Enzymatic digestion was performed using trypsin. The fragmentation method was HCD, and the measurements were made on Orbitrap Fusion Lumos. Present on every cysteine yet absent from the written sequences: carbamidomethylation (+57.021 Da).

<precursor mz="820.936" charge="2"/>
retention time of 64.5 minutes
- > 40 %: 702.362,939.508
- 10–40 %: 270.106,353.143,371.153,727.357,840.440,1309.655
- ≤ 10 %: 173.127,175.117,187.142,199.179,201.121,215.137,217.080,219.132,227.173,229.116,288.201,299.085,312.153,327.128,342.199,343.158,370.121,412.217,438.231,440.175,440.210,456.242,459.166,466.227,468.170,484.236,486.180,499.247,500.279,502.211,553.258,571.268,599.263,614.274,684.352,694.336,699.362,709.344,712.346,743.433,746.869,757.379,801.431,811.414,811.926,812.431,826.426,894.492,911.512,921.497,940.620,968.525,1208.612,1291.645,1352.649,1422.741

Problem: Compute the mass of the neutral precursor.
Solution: A neutral mass of 1639.857 Da follows from (m/z − 1.00728) × 2.

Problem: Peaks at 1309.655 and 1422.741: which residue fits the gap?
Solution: The distance between the peaks is 113.086, which fits the residue mass of leucine or isoleucine (L/I), 113.084.

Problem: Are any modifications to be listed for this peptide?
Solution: No, none to report.

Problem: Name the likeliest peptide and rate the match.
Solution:
1) KPSDADILVPGDTISL, 0.99

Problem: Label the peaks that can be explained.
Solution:
internal TI-28	187.142
internal IL-28	199.179
y2-18	201.121
internal TI	215.137
internal DT	217.080
y2	219.132
internal IL	227.173
internal DI	229.116
internal PGD	270.106
internal DIL	342.199
internal PSDA	371.153
internal PGDTI	484.236
internal PSDAD	486.180
b5	499.247
internal PGDTIS	571.268
internal PSDADI	599.263
b6	614.274
y7-18	684.352
a7	699.362
y7	702.362
b7-18	709.344
b7	727.357
b15-17^2	746.869
y8	801.431
prec-18^2	811.926
b8	840.440
a9	911.512
b9-18	921.497
b9	939.508
b12	1208.612
b13-18	1291.645
b13	1309.655
b14	1422.741

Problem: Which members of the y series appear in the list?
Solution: y2, y7 and y8.

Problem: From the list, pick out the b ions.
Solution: b5, b6, b7, b8, b9, b12, b13 and b14.